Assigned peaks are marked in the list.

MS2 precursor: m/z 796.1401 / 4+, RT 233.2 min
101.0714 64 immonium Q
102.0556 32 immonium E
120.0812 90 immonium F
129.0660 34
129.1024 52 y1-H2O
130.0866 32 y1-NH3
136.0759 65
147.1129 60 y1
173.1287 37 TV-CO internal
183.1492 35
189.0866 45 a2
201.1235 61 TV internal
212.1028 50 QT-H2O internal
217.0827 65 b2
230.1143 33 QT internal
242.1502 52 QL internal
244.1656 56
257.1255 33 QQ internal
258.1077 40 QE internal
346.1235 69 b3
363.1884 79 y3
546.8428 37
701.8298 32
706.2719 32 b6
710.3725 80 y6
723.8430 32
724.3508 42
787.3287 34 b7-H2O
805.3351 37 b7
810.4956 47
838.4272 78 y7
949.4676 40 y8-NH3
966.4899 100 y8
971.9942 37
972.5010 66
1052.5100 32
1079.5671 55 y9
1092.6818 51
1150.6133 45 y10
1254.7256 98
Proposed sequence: SEEMQTVQQEQLLQETQALQQSFLSEK via the M+1 peak
Reliability: tentative
Other contenders: SEEMQTVQQEQLLQ[Deamidated]ETQALQQSFLSEK (speculative); SEEMQTVQQEQ[Deamidated]LLQETQALQQSFLSEK (speculative); SEEMQTVQ[Deamidated]QEQLLQETQALQQSFLSEK (speculative)

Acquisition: The analysed material came from Homo sapiens. For digestion, trypsin was used. These are HCD spectra.